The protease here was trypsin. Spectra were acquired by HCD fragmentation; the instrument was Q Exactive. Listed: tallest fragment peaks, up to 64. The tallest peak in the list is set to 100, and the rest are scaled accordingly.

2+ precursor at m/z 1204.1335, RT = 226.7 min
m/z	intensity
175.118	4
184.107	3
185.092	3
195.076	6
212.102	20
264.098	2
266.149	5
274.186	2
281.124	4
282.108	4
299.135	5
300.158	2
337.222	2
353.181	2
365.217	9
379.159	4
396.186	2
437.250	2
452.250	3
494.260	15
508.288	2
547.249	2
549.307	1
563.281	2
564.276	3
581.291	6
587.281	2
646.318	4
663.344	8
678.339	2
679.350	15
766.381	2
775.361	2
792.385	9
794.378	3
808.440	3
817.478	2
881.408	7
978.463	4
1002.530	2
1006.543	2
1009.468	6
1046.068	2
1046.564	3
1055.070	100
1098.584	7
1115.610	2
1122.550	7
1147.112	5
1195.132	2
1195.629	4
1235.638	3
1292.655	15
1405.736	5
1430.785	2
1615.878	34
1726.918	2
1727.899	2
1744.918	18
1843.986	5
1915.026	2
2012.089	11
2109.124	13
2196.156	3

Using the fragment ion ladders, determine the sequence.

In neutral form, the 2+ precursor at m/z 1204.1335 has a mass of 2406.252 Da.

y fragments, read from the C-terminus, starting with one water and one proton (19.018):
y1 175.118: +156.100 = R
y2 274.186: +99.068 = V
y3 437.250: +163.064 = Y
y4 508.288: +71.038 = A
y6 679.350: +171.062 = possibly G + N (order not shown)
y7 794.378: +115.028 = D
y8 881.408: +87.030 = S
y9 1009.468: +128.060 = Q
y10 1122.550: +113.082 = L/I
y11 1235.638: +113.088 = L/I
y12 1292.655: +57.017 = G
y13 1405.736: +113.081 = L/I
y15 1615.878: +210.142 = possibly L/I + P (order not shown)
y16 1744.918: +129.040 = E
y17 1843.986: +99.068 = V
y18 1915.026: +71.040 = A
y19 2012.089: +97.063 = P
y20 2109.124: +97.035 = P
y21 2196.156: +87.032 = S
Gap between the last y ion and the whole peptide (MH+): 211.10 = possibly N + P (order not shown)

b series read N-terminus first; origin at a proton (1.007):
b2 212.102: +211.095 = possibly N + P (order not shown)
b3 299.135: +87.033 = S
b4 396.186: +97.051 = P
b6 564.276: +168.090 = possibly A + P (order not shown)
b7 663.344: +99.068 = V
b8 792.385: +129.041 = E
b10 1002.530: +210.145 = possibly L/I + P (order not shown)
b11 1115.610: +113.080 = L/I

Sequence with mass gaps: {211.095}SPPAVE{210.145}LGLLQSD{171.062}AYVR. L is written for L/I.

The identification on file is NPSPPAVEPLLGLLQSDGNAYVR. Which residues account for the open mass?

211.095 Da is NP, whose residues add up to 211.096.
210.145 Da is PL, whose residues add up to 210.137.
171.062 Da is GN, whose residues add up to 171.064.
Calculated mass 2406.254 Da; observed 2406.252 Da.

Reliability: high
Fragment assignments: 175.118 [y1], 184.107 [a2], 185.092 [internal-PS], 195.076 [b2-NH3], 212.102 [b2], 266.149 [internal-PPA], 274.186 [y2], 281.124 [b3-H2O], 282.108 [b3-NH3], 299.135 [b3], 353.181 [internal-SPPA], 365.217 [internal-PPAV], 379.159 [b4-NH3], 396.186 [b4], 437.250 [y3], 494.260 [internal-PPAVE], 508.288 [y4], 547.249 [b6-NH3], 564.276 [b6], 646.318 [b7-NH3], 663.344 [b7], 679.350 [y6], 775.361 [b8-NH3], 792.385 [b8], 794.378 [y7], 808.440 [y15++], 881.408 [y8], 1002.530 [b10], 1006.543 [y19++], 1009.468 [y9], 1046.068 [y20-H2O++], 1046.564 [y20-NH3++], 1055.070 [y20++], 1098.584 [y21++], 1115.610 [b11], 1122.550 [y10], 1147.112 [y22++], 1195.132 [p-H2O++], 1195.629 [p-NH3++], 1235.638 [y11], 1292.655 [y12], 1405.736 [y13], 1615.878 [y15], 1726.918 [y16-H2O], 1727.899 [y16-NH3], 1744.918 [y16], 1843.986 [y17], 1915.026 [y18], 2012.089 [y19], 2109.124 [y20], 2196.156 [y21]